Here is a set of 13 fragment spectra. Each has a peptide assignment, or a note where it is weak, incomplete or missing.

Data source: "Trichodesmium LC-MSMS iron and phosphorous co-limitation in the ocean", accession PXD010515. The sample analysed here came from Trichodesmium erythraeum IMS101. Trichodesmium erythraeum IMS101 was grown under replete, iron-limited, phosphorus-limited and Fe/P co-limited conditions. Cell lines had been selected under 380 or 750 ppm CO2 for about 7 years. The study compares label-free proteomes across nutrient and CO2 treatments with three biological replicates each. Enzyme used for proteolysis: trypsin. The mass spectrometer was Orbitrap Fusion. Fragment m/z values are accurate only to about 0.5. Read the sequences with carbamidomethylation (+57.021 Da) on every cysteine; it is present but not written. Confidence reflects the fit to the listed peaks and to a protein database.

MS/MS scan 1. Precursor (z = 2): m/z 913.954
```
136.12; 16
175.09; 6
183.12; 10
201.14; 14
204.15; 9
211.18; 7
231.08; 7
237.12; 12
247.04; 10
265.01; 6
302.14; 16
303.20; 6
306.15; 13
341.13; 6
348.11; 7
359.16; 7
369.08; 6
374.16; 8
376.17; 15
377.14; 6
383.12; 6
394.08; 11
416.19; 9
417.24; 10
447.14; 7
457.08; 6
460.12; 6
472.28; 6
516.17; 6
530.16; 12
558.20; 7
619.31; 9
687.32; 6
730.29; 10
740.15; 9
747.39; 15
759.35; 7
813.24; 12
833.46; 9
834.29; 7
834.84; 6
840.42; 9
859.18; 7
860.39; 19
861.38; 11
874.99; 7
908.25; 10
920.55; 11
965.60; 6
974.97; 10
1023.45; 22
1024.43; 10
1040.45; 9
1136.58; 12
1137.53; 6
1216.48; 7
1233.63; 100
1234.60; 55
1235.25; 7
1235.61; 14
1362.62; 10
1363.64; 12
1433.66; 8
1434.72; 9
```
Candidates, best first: {"YTEAEPLYIQALEMR": "50%", "YTEAEPLYLQALEMR": "50%"}
Peak labels (best match): y1 175.09; a2 237.12; b2-H2O 247.04; b2 265.01; y2 306.15; b3-H2O 376.17; b3 394.08; y3-H2O 417.24; b4-H2O 447.14; y4-H2O 530.16; y5 619.31; y6-NH3 730.29; y6 747.39; y7 860.39; y7 iso1 861.38; y8 1023.45; y8 iso1 1024.43; y9 1136.58; y9 iso1 1137.53; y10 1233.63; y10 iso1 1234.60; y11 1362.62; y12 1433.66

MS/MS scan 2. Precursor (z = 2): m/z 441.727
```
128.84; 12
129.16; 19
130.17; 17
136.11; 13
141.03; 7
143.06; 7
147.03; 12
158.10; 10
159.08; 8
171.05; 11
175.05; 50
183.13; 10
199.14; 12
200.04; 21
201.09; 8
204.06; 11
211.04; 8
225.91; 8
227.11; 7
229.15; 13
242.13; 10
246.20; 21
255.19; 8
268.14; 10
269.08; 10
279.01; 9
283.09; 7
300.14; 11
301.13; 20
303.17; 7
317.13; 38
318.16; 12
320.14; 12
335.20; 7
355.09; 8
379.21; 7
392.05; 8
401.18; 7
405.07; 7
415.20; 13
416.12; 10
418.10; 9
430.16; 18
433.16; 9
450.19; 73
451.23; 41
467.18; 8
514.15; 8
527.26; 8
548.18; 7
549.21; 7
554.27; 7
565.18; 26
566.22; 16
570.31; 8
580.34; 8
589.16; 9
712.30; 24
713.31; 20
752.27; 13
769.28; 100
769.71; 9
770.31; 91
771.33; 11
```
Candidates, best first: {"IGFDFQR": "99%"}
Formula: C41H59N11O11 | Monoisotopic mass: 881.4396 Da | Taxon: Trichodesmium erythraeum | Order taken from the database: none
Peak labels: a2 143.06; b2 171.05; y1 175.05; y4 2+ 283.09; b3-H2O 300.14; y2 303.17; b3 318.16; a4 405.07; b4-H2O 415.20; y3 450.19; y4-NH3 548.18; y4 565.18; b5 580.34; y5 712.30; y6-NH3 752.27; y6 769.28

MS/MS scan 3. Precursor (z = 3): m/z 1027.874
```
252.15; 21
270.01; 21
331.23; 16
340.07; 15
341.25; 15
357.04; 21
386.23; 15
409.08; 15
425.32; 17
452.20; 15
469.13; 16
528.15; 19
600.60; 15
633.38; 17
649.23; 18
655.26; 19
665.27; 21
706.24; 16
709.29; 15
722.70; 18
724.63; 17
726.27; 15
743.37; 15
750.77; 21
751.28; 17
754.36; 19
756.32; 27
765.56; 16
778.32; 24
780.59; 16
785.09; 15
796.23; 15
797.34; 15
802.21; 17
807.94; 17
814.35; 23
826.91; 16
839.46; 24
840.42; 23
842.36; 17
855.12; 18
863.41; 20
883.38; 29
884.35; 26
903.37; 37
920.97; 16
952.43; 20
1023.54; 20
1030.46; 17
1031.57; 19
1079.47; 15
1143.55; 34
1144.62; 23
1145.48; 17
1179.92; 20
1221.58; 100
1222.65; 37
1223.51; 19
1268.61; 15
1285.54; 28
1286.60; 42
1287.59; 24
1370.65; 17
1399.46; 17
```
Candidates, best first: {"TTTTHLVEFILNNAQLPTALFGTLYM(ox)R": "90%"}
Formula: C140H221N35O41S | Monoisotopic mass: 3080.6005 Da | Taxon: Trichodesmium erythraeum | Order taken from the database: T1-L6, L11-N12, P17-L20, G22-R27
Peak labels: y7 2+ 452.20; b6 655.26; b13 2+ 743.37; b7 754.36; y6 756.32; b14 2+ 778.32; b15 2+ 842.36; b8 883.38; y7 903.37; b9 1030.46; b10 1143.55; b10 iso1 1144.62; y11-NH3 1268.61; y11 1285.54; b12 1370.65

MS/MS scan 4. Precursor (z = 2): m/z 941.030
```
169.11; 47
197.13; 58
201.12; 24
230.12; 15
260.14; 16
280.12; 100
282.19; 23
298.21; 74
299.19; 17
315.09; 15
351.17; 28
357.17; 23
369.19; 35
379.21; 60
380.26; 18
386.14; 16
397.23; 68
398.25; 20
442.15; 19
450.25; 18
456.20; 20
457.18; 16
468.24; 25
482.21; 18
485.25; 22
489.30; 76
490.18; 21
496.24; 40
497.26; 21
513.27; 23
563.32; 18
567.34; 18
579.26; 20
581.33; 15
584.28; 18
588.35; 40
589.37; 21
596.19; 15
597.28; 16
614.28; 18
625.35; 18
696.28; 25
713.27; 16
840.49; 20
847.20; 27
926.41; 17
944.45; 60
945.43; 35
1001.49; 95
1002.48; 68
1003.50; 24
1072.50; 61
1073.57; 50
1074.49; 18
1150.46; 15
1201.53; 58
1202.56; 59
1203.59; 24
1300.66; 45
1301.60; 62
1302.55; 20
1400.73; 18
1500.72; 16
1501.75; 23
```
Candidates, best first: {"AIPVTVVEAGPCVVTQIK": "99%"}
Formula: C84H145N21O25S | Monoisotopic mass: 1880.0441 Da | Taxon: Trichodesmium erythraeum | Order taken from the database: A1-P3, P11-V13, T15-Q16, I17-K18
Peak labels: y2 260.14; b3 282.19; b5 482.21; y4 489.30; y4 iso1 490.18; b6-H2O 563.32; b6 581.33; y5 588.35; y5 iso1 589.37; y8-H2O 926.41; y8 944.45; y8 iso1 945.43; y9 1001.49; y9 iso1 1002.48; y10 1072.50; y10 iso1 1073.57; y11 1201.53; y12 1300.66; y14 1500.72

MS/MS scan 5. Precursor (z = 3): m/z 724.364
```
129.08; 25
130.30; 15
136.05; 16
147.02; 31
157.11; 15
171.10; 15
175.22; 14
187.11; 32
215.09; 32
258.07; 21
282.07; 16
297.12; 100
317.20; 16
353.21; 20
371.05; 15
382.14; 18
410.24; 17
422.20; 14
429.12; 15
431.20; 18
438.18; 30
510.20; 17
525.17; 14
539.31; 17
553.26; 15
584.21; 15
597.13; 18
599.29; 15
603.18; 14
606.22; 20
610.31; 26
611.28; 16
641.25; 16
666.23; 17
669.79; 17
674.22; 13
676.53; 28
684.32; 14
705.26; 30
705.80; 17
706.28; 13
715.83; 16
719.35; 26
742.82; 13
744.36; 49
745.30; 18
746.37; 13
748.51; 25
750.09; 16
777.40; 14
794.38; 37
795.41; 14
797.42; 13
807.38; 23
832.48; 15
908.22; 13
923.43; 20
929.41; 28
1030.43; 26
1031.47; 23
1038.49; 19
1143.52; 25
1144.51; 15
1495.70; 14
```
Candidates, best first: {"DVVGM(ox)GTPALALTGQPHFESK": "90%"}
Formula: C95H151N25O31S | Monoisotopic mass: 2170.0729 Da | Taxon: Trichodesmium erythraeum | Order taken from the database: D1-V2, V3-G4, M5-T7, P8-A11, G14-Q15, P16-H17, F18-S20
Peak labels: y1-H2O 129.08; y1 147.02; a2 187.11; b2 215.09; b4-H2O 353.21; b4 371.05; y10 3+ 382.14; y4 510.20; b14-H2O 2+ 641.25; b15-H2O 2+ 705.26; y6 744.36; y6 iso1 745.30; y14 2+ 748.51; y8 929.41; y9 1030.43; y10 1143.52; y10 iso1 1144.51; y14 1495.70

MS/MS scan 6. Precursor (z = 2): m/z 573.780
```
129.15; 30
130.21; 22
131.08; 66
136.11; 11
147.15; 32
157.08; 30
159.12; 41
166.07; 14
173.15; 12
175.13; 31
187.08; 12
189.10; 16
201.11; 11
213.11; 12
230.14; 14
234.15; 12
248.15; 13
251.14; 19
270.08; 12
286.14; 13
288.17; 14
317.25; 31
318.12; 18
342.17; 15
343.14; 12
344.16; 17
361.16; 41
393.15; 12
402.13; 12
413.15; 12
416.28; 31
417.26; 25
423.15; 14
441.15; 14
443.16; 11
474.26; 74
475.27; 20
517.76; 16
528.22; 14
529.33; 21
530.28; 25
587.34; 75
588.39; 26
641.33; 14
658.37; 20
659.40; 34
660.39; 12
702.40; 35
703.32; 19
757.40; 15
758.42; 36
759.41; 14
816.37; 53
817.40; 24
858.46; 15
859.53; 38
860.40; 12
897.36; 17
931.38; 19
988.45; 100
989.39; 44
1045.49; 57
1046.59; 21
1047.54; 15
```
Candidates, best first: {"SAGDNDILWR": "99%"}
Formula: C49H75N15O17 | Monoisotopic mass: 1145.5465 Da | Taxon: Trichodesmium erythraeum | Order taken from the database: none
Peak labels: a2 131.08; y1-H2O 157.08; imm. W 159.12; y1 175.13; y2-NH3 344.16; y2 361.16; y3 474.26; y3 iso1 475.27; y9 2+ 530.28; y4 587.34; y4 iso1 588.39; y5 702.40; y5 iso1 703.32; y6 816.37; y6 iso1 817.40; y7 931.38; y8 988.45; y8 iso1 989.39

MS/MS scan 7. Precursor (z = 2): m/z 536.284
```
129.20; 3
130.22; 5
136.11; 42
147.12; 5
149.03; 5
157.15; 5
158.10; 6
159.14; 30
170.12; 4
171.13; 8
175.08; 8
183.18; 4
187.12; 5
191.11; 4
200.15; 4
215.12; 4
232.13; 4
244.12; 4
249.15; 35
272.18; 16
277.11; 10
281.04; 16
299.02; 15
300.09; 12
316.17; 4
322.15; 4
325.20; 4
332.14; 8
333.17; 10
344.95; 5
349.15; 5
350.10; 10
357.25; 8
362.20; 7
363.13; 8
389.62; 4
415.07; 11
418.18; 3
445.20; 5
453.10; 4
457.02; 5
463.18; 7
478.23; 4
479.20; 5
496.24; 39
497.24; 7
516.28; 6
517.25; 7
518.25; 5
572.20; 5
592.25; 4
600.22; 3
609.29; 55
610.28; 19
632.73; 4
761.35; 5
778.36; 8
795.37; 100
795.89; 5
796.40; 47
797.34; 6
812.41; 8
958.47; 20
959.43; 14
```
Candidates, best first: {"IYWLYTGR": "99%"}
Formula: C53H74N12O12 | Monoisotopic mass: 1070.5549 Da | Taxon: Trichodesmium erythraeum | Order taken from the database: none
Peak labels: imm. Y 136.11; y1-H2O 157.15; y1-NH3 158.10; imm. W 159.14; y1 175.08; y2-NH3 215.12; y2 232.13; a2 249.15; b2 277.11; y3-NH3 316.17; y3 333.17; b3-H2O 445.20; b3 463.18; y4-H2O 478.23; y4-NH3 479.20; y4 496.24; y4 iso1 497.24; y5-NH3 592.25; y5 609.29; y5 iso1 610.28; y6-NH3 778.36; y6 795.37; a6 812.41; y7 958.47; y7 iso1 959.43

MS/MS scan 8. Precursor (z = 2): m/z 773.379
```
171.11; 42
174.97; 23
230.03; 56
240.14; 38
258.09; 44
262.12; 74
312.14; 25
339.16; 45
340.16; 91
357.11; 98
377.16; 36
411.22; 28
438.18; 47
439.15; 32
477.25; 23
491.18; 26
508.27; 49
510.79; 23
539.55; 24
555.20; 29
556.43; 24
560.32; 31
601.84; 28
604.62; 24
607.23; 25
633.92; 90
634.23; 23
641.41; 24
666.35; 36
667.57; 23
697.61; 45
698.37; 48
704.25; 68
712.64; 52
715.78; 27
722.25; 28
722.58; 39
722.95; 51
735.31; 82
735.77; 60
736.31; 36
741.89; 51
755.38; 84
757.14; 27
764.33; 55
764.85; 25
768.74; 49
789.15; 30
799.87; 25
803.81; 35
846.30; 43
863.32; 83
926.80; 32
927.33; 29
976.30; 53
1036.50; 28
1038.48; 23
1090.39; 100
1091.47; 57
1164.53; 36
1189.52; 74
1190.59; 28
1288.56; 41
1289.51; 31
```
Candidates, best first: {"QEVVNLQTGAEDSR": "99%"}
Formula: C62H104N20O26 | Monoisotopic mass: 1544.7431 Da | Taxon: Trichodesmium erythraeum | Order taken from the database: Q1-E2, G9-E11
Peak labels: y1 174.97; a2 230.03; b2-H2O 240.14; b2 258.09; y2 262.12; b3-H2O 339.16; b3 357.11; y3 377.16; b4-H2O 438.18; y6 634.23; y7 735.31; p-H2O 2+ 764.33; y8 863.32; y9 976.30; y10 1090.39; y10 iso1 1091.47; y11 1189.52; y11 iso1 1190.59; y12 1288.56; y12 iso1 1289.51

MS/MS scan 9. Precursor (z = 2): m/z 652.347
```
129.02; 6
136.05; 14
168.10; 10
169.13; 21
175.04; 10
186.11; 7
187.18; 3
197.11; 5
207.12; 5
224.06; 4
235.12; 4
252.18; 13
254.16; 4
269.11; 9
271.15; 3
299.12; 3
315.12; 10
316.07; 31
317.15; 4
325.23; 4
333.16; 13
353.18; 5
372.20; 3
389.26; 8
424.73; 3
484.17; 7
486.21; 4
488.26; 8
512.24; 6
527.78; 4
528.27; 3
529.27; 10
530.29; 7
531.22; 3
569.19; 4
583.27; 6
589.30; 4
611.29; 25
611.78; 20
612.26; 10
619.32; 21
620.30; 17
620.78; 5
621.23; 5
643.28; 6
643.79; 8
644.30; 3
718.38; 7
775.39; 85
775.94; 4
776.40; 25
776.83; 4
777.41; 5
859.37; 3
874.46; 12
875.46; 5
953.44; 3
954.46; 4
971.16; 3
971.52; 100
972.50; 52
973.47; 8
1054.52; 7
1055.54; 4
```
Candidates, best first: {"QGM(ox)PVGVMVTLR": "99%"}
Formula: C55H98N16O16S2 | Monoisotopic mass: 1302.6788 Da | Taxon: Trichodesmium erythraeum | Order taken from the database: Q1-G2, T10-L11
Peak labels: b2-H2O 168.10; b2-NH3 169.13; y1 175.04; b2 186.11; y2-NH3 271.15; b3-H2O 315.12; b3-NH3 316.07; b3 333.16; y3-NH3 372.20; y3 389.26; y9 2+ 486.21; y4 488.26; b5-NH3 512.24; b5 529.27; b6-NH3 569.19; y5 619.32; p-H2O 2+ 643.28; y6 718.38; y7 775.39; y8 874.46; y8 iso1 875.46; y9-H2O 953.44; y9-NH3 954.46; y9 971.52; y9 iso1 972.50

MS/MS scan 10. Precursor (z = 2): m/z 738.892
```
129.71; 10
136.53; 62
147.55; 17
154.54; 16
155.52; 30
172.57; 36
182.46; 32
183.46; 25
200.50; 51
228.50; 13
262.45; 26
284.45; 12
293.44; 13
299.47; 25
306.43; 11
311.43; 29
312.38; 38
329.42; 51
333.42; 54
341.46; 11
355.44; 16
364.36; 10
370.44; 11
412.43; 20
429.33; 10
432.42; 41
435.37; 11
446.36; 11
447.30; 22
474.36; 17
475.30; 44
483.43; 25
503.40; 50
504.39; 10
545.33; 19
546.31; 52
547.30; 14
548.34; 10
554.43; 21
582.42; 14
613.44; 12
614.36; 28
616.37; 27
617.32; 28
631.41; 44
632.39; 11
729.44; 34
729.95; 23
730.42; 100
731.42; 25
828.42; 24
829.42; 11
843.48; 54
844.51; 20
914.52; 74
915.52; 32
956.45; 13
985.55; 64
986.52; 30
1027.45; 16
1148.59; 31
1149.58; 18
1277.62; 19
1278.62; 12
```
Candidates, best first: {"QAEYAALVQAVADK": "99%"}
Formula: C65H105N17O22 | Monoisotopic mass: 1475.7620 Da | Taxon: Trichodesmium erythraeum | Order taken from the database: Q1-A2, A12-K14
Peak labels: b3 329.42; y3 333.42; y4 432.42; b4-H2O 474.36; b4-NH3 475.30; y5 503.40; y5 iso1 504.39; b5-H2O 545.33; b5-NH3 546.31; b5-NH3 iso1 547.30; y6-H2O 613.44; y6-NH3 614.36; b6-H2O 616.37; b6-NH3 617.32; y6 631.41; y6 iso1 632.39; p-H2O 2+ 729.95; y7 730.42; y7 iso1 731.42; b8-H2O 828.42; b8-H2O iso1 829.42; y8 843.48; y8 iso1 844.51; y9 914.52; y9 iso1 915.52; b9-H2O 956.45; y10 985.55; y10 iso1 986.52; b10-H2O 1027.45; y11 1148.59; y11 iso1 1149.58; y12 1277.62; y12 iso1 1278.62

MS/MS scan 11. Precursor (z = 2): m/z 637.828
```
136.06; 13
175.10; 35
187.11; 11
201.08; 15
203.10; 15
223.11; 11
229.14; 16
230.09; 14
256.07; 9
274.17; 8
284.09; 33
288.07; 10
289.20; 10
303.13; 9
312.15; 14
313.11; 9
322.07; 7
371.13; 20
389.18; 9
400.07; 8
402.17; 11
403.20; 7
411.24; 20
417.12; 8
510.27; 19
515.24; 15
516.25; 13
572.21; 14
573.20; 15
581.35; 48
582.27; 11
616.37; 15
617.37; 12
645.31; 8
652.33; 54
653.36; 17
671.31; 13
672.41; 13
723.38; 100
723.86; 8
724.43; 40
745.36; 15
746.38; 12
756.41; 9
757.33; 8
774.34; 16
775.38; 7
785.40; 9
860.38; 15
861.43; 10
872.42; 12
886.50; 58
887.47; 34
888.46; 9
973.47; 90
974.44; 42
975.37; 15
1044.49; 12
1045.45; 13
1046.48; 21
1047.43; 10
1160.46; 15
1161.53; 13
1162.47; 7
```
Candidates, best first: {"DSVSYAAAVVHR": "99%"}
Formula: C55H87N17O18 | Monoisotopic mass: 1273.6415 Da | Taxon: Trichodesmium erythraeum | Order taken from the database: D1-S2, H11-R12
Peak labels: imm. Y 136.06; y1 or a2 175.10; b2 203.10; a3 274.17; b3-H2O 284.09; y2 312.15; b4-H2O 371.13; b4 389.18; y3 411.24; y4 510.27; y5 581.35; y5 iso1 582.27; y6 652.33; y6 iso1 653.36; y7 723.38; y8 886.50; y8 iso1 887.47; y9 973.47; y9 iso1 974.44

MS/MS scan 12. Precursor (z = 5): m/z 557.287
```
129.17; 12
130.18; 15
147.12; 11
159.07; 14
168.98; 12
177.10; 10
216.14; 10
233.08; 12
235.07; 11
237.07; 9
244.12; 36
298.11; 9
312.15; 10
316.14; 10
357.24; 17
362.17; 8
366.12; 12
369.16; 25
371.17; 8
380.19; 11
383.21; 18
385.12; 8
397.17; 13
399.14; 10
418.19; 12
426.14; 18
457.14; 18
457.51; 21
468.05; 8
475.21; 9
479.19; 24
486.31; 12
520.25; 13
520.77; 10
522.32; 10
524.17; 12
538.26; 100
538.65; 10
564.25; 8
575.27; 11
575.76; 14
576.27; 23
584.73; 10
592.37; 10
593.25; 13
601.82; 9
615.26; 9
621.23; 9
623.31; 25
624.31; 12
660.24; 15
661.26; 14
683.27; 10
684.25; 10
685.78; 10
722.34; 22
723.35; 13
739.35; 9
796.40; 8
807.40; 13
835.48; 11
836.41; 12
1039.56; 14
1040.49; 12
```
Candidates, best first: {"QGEEPHFKEWFLSQGFIVHELPK": "90%"}
Formula: C132H188N32O35 | Monoisotopic mass: 2781.3915 Da | Taxon: Trichodesmium erythraeum | Order taken from the database: Q1-F11, L12-Q14, G15-F16
Peak labels: y1 147.12; imm. W 159.07; b2-NH3 168.98; y2 244.12; b3-NH3 298.11; y5 2+ 312.15; y3 357.24; b4-H2O 426.14; y4 486.31; y9 2+ 520.25; b5-NH3 524.17; y5 623.31; y5 iso1 624.31; b6-H2O 660.24; y12 2+ 684.25; y6 722.34; y6 iso1 723.35; y7 835.48; y9 1039.56; y9 iso1 1040.49

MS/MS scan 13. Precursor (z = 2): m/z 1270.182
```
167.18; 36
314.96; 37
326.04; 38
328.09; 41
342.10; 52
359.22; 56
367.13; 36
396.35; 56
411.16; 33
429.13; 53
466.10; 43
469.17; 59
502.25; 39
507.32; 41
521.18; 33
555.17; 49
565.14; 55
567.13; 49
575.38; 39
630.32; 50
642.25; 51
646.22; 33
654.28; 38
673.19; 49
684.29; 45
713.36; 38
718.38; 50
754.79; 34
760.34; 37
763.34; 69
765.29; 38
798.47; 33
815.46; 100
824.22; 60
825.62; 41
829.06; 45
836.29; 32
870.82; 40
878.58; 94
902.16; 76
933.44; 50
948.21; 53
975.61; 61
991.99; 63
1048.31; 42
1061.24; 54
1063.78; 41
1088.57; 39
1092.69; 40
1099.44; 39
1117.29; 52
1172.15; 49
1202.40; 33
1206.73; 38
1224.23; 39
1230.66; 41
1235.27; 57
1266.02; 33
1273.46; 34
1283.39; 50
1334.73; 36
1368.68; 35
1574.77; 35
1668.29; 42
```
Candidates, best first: {"IIDFPSGM(ox)AQEFVLPLALAYSLK": "90%"}
Formula: C120H187N25O33S | Monoisotopic mass: 2538.3444 Da | Taxon: Trichodesmium erythraeum | Order taken from the database: I1-D3, F4-S6, G7-E11, F12-V13, A17-K23
Peak labels: b3 342.10; b6 673.19; y7 765.29; y8 878.58; y9 975.61; y10 1088.57; y12 1334.73